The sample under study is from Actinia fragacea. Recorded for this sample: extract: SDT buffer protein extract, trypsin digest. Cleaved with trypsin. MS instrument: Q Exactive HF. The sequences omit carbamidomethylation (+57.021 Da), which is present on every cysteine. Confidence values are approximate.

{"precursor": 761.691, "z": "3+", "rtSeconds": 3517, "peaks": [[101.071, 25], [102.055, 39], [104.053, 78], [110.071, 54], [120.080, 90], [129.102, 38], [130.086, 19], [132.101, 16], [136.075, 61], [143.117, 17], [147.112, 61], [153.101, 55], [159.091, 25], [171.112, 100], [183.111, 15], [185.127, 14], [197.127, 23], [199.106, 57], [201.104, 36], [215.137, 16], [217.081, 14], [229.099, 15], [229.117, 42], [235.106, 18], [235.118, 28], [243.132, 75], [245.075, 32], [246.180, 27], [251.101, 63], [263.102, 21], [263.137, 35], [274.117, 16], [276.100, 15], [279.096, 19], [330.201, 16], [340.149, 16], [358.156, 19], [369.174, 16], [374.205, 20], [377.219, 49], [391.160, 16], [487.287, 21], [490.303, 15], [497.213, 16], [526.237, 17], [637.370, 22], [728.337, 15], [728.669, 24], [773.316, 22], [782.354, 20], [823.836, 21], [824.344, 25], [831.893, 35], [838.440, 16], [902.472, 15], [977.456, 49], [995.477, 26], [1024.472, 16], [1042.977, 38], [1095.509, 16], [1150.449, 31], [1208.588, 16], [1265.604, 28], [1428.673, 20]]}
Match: TPM(ox)GAFPHYGNVNEDFIMVK, 0.80; TPMGAFP(ox)HYGNVNEDFIMVK, 0.20
Observed mass: 2282.051 Da
Annotation under the best match: imm(E) (102.055), imm(M) (104.053), imm(H) (110.071), imm(F) (120.080), y1-H2O (129.102), y1-NH3 (130.086), imm(Y) (136.075), y1 (147.112), a2 (171.112), b2 (199.106), int(ED-CO) (217.081), int(DF-CO) (235.106), int(PH) (235.118), int(ED) (245.075), y2 (246.180), int(DF) (263.102), int(M(ox)GA) (276.100), y3 (377.219), y4 (490.303), y5 (637.370), b15^2 (823.836), b15^2 iso1 (824.344), y14^2 (831.893), y8 (995.477), y18^2 (1042.977), y10 (1208.588), y11 (1265.604), y12 (1428.673)